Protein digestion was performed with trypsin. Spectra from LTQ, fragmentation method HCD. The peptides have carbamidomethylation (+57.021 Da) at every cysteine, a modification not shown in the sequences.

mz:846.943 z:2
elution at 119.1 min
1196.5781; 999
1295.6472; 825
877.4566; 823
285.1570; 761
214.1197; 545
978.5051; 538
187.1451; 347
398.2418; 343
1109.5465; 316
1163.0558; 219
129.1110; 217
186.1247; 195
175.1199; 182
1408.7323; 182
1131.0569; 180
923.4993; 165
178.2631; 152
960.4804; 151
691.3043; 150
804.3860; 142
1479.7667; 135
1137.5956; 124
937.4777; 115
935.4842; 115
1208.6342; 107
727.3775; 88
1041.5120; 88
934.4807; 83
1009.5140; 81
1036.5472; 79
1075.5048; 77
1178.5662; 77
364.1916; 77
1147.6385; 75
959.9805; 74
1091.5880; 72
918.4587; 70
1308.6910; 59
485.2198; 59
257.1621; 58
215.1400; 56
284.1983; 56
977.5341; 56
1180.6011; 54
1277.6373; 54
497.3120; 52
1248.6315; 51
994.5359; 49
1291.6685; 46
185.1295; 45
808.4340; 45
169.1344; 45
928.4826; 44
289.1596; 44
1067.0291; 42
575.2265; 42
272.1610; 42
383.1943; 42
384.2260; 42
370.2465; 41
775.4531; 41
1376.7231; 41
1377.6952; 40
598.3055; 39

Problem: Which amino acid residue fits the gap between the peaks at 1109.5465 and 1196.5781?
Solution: Measured gap 87.0316 versus residue mass 87.0320: a match to serine (S).

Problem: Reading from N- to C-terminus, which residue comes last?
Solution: The residue is arginine (R).

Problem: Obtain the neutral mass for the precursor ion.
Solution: Evaluating 2 × (m/z − 1.00728) gives 1691.871 Da.

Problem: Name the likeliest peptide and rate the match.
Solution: NVAIVSMTPTGNYAVR
Reliability: high
Other candidates: nothing close

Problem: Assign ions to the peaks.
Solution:
  175.12 y1+ +R
  877.46 y8+
  978.51 y9+ +T
  1109.55 y10+ +M
  1196.58 y11+ +S
  1295.65 y12+ +V
  1408.73 y13+ +I
  1479.77 y14+ +A
  214.12 b2+ +NV
  285.16 b3+ +A
  398.24 b4+ +I
  497.31 b5+ +V
  1178.57 y11-H2O+
  1277.64 y12-H2O+
  186.12 a2+
  257.16 a3+
  370.25 a4+
  185.13 AI internal
  284.20 VAI internal

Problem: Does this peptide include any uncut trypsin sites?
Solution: None were missed.

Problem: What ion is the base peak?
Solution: m/z 1196.5781 corresponds to y11+, i.e. the last 11 residues (SMTPTGNYAVR), charge 1+.

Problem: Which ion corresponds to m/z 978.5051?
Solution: m/z: 978.5051 | Ion: y9+ | Description: the last 9 residues (TPTGNYAVR), charge 1+

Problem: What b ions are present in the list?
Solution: b2, b3, b4 and b5.